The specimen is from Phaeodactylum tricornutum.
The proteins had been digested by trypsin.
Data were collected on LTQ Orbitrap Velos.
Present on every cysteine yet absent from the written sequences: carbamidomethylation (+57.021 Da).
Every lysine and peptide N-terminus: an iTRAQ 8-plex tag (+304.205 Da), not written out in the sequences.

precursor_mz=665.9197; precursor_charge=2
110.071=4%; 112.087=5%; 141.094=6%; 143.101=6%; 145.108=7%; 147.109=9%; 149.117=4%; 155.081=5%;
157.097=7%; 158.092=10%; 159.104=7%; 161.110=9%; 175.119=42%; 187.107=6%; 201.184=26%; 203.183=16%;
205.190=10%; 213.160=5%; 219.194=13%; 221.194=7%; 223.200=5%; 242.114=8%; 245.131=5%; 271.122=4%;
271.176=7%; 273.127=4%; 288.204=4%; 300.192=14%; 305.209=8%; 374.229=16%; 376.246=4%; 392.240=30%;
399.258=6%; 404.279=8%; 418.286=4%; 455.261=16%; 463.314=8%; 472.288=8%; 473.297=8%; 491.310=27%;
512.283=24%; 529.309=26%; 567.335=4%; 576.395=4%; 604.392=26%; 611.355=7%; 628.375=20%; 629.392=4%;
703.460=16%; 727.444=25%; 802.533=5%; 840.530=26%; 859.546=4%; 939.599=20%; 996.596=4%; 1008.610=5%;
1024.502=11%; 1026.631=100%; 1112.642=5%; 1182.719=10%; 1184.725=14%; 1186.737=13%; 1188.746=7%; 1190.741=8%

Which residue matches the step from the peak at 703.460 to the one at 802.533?
Observed 99.073, residue mass 99.068, matched to valine (V).

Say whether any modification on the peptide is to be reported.
No, there is none to report.

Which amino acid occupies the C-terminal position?
Arginine (R).

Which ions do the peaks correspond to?
175.119 → y1 +R
288.204 → y2 +L
472.288 → y4 +PS
529.309 → y5 +G
628.375 → y6 +V
727.444 → y7 +V
840.530 → y8 +I
939.599 → y9 +V
392.240 → b1 +S
491.310 → b2 +V
604.392 → b3 +I
703.460 → b4 +V
802.533 → b5 +V
859.546 → b6 +G
158.092 → y1-17
271.176 → y2-17
455.261 → y4-17
512.283 → y5-17
611.355 → y6-17
473.297 → b2-18
463.314 → a2
576.395 → a3
155.081 → GP internal
157.097 → VG internal
213.160 → VI internal
242.114 → GPS internal
112.087 → R-17 immonium

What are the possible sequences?
SVIVVGPSLR
Confidence: high

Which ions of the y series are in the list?
y1, y2, y4, y5, y6, y7, y8 and y9.

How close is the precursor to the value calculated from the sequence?
The theoretical value, m/z 665.9216, yields a relative error of -2.9 ppm.

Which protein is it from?
DNA-directed RNA polymerase subunit beta' (rpoC1, A0T0D8), residues 433 to 442.

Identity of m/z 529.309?
The peak at m/z 529.309 comes from y5, that is, the last 5 residues (GPSLR), charge 1+.